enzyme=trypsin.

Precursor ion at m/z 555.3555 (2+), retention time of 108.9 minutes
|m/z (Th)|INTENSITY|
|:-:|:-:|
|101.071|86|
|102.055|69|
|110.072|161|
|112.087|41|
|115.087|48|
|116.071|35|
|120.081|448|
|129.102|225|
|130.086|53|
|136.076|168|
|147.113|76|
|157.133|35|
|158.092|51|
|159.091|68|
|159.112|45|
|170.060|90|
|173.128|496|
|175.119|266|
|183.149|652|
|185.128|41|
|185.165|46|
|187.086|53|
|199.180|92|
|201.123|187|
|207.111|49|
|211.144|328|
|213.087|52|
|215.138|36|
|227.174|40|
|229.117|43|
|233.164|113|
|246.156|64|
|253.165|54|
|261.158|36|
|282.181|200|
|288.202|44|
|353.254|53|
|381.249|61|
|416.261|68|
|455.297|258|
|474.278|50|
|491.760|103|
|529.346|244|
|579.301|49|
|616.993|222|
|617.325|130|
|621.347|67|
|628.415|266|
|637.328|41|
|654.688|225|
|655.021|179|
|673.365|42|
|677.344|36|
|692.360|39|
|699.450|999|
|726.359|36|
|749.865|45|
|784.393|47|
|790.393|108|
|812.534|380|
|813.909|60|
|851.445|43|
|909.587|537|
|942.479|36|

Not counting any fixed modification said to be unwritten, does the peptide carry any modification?
No, nothing to report.

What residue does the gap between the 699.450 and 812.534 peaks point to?
The separation is 113.084, consistent with leucine or isoleucine (L/I) at residue mass 113.084.

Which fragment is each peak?
* 175.119 = y1 +R
* 288.202 = y2 +L
* 416.261 = y3 +Q
* 529.346 = y4 +L
* 628.415 = y5 +V
* 699.450 = y6 +A
* 812.534 = y7 +L
* 909.587 = y8 +P
* 455.297 = y8++
* 201.123 = b2 +TV
* 158.092 = y1-NH3
* 173.128 = a2
* 157.133 = internal-LA-CO
* 183.149 = internal-PL-CO
* 185.128 = internal-LA
* 211.144 = internal-PL
* 282.181 = internal-PLA
* 381.249 = internal-VPLA
* 101.071 = Q immonium
* 112.087 = R-NH3 immonium

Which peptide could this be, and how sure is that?
TVPLAVLQLR
Confidence: near certain
Competing matches: none

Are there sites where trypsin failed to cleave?
There are none.

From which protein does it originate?
Receptor-type tyrosine-protein phosphatase beta (Ptprb, B2RU80), residues 466 to 475.

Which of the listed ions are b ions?
b2.

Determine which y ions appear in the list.
y1, y2, y3, y4, y5, y6, y7 and y8.